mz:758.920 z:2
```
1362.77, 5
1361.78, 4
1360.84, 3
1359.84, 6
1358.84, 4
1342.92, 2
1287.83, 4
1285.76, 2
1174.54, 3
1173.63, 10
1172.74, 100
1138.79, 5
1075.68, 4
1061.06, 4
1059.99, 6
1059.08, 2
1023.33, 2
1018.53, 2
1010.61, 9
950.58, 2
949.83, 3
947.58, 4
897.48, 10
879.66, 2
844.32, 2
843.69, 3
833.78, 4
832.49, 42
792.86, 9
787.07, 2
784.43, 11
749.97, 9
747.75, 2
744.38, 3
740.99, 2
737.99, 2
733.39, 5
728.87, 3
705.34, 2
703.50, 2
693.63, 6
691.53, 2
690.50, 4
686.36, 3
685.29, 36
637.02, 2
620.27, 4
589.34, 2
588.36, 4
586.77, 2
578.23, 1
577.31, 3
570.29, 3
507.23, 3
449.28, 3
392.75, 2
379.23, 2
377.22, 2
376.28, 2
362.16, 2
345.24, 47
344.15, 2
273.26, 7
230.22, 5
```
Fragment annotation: b1 (345.24), y3 (379.23), y4 (507.23), b4 (570.29), y5 (620.27), b5 (685.29), b5 13C (686.36), y6 (733.39), precursor-H2O(2+) (749.97), b6 (784.43), y7 (832.49), b7 (897.48), y8 (947.58), b8 (1010.61), y10 (1075.68), b9 (1138.79), y11 (1172.74), y11 13C (1173.63), b10 (1285.76)
ID: [TMT6plex]-DPGADVLLQFGR - firm, 99%
Formula: C65[13C]4H110N17[15N]O20; Backbone bonds with an ion: 9 of 11; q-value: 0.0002; Protein: Tubby protein (PAPYR_6549, A0ABQ8UF63); Observed mass: 1515.825 Da; Order not shown by the fragments: G3-A4, G11-R12

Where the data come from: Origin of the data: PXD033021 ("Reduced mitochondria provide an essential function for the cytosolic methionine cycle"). organism=Paratrimastix pyriformis. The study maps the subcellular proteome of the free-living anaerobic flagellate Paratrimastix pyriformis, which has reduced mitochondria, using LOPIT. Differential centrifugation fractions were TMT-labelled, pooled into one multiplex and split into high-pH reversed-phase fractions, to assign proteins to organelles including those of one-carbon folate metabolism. Recorded for this sample: material: cells; tmt channels: differential centrifugation subcellular fractions (LOPIT). Protease used: trypsin. Note that the data were acquired on Orbitrap Fusion with CID fragmentation. MS2 resolution: low (0.5 m/z tolerance).